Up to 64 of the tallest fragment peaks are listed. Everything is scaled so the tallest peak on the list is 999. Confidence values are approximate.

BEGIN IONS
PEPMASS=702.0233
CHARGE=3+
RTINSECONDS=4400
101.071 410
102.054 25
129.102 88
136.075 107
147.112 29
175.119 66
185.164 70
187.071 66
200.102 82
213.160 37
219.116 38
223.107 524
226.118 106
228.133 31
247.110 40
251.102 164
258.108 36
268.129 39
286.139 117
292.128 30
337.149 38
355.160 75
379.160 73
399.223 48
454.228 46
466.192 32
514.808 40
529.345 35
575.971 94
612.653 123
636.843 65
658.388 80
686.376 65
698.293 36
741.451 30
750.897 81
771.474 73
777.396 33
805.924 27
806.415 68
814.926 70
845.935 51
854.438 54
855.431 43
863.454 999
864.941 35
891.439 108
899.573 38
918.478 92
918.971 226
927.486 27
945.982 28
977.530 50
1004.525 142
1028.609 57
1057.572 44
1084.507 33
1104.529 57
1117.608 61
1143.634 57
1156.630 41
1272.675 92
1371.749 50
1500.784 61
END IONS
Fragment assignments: 175.12: y1 | 529.35: y4 | 658.39: y5 | 771.47: y6 | 899.57: y7 | 1028.61: y8 | 514.81: y8++ | 1143.63: y9 | 1272.68: y10 | 636.84: y10++ | 1371.75: y11 | 686.38: y11++ | 1500.78: y12 | 750.90: y12++ | 814.93: y13++ | 863.45: y14++ | 575.97: y14+++ | 927.49: y15++ | 251.10: b2 | 379.16: b3 | 805.92: y13-H2O++ | 806.42: y13-NH3++ | 918.48: y15-H2O++ | 918.97: y15-NH3++ | 223.11: a2 | 226.12: internal-QP | 258.11: internal-QE | 292.13: internal-YQ | 337.15: internal-PQE-H2O | 355.16: internal-PQE | 454.23: internal-PQEV | 698.29: internal-PQEVED | 101.07: imm(Q) | 102.05: imm(E) | 136.08: imm(Y)
Proposed peptide: SYQPQEVEDEKIEQLLR
Match confidence: secure, 99%
Intensity explained: 71% | Observed mass: 2103.048 Da | Stretches of unproven order: S1-Y2, Q14-L16
Another precursor seems to contribute: GEVIINSSILDDK, charge 2, m/z 701.87; its peaks: 147.11: y1 | 187.07: b2 | 286.14: b3 | 399.22: b4 | 777.40: y7 | 891.44: y8 | 1004.53: y9 | 1117.61: y10

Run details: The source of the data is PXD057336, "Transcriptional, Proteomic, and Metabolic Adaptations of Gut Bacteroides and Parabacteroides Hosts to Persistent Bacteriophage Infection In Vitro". Proteins were subjected to digestion with trypsin. Fragmentation by HCD; spectra measured on Orbitrap Exploris 480.